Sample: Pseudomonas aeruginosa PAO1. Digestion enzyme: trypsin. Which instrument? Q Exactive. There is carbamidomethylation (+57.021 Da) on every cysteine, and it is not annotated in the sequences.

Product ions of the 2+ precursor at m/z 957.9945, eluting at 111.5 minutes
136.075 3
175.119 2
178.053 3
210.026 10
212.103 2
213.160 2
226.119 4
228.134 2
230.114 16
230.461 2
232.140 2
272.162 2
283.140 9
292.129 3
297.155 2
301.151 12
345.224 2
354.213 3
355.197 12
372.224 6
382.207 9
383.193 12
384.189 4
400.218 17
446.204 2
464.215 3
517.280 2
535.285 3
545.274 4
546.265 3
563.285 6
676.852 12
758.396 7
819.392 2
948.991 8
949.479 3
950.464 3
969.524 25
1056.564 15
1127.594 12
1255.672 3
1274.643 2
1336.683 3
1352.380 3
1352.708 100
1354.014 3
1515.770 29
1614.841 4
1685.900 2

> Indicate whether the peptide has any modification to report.
No, nothing to report.

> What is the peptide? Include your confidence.
QTAVYPQASPGGWNLLGR
Confidence in the match: 0.99
Alternatives: none in contention

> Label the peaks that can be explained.
ion	m/z
Y immonium	136.075
y1	175.119
b2-H2O	212.103
int PQ	226.119
int NL	228.134
b2	230.114
y2	232.140
int TAV	272.162
b3-H2O	283.140
int PQA	297.155
b3	301.151
y3	345.224
a4	372.224
b4-H2O	382.207
b4-NH3	383.193
int PQAS	384.189
b4	400.218
a5	535.285
b5-H2O	545.274
b5	563.285
y13++	676.852
y14++	758.396
parent-H2O++	948.991
parent-NH3++	949.479
y9	969.524
y10	1056.564
y11	1127.594
y13	1352.708
y14	1515.770
y15	1614.841

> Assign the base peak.
m/z 1352.708 corresponds to y13, i.e. the last 13 residues (PQASPGGWNLLGR), charge 1+.

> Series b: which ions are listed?
b2, b3, b4 and b5.

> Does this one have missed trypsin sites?
The peptide contains none.

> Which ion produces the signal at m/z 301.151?
At m/z 301.151: b3, corresponding to the first 3 residues (QTA), charge 1+.